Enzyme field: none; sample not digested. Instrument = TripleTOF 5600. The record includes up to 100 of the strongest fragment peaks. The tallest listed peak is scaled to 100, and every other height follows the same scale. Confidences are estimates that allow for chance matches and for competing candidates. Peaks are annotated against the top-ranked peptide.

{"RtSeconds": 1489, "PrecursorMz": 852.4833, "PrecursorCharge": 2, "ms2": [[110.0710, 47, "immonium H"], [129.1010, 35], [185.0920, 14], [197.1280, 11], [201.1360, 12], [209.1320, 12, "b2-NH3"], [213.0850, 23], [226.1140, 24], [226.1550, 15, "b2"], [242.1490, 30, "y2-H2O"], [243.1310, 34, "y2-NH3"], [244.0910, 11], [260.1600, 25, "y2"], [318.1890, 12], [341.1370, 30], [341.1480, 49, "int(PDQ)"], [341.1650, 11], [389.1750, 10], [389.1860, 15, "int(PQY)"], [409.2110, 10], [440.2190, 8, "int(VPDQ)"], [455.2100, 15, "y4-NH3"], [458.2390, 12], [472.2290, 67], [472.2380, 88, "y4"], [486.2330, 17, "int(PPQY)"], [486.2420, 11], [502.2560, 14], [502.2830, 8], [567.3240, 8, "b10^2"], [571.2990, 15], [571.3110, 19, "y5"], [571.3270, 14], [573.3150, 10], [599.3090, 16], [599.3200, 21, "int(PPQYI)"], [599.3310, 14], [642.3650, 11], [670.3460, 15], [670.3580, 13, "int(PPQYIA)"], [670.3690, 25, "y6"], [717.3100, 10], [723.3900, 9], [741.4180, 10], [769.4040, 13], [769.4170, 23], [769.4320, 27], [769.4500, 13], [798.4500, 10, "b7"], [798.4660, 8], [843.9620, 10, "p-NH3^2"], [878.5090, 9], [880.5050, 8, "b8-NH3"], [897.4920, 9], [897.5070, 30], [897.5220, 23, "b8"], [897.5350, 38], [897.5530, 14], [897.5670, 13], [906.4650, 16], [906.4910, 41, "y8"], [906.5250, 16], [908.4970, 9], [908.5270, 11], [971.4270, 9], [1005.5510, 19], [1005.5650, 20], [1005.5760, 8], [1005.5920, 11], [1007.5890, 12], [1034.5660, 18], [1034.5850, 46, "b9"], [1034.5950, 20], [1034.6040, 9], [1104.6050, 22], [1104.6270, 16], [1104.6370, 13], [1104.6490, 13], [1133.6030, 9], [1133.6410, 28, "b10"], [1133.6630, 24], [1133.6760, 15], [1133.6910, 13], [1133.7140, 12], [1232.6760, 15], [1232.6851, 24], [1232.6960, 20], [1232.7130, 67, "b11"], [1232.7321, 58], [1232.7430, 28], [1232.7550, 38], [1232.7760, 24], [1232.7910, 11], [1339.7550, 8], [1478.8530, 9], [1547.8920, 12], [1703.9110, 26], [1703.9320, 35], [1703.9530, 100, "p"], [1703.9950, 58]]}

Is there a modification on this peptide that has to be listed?
No modification to report.

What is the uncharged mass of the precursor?
That works out to 1702.952 Da: (m/z − 1.00728) × 2.

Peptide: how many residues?
Residues: 15.

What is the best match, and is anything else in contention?
KPPQYIAVHVVPDQL
How sure: 0.99

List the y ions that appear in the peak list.
y2, y4, y5, y6 and y8.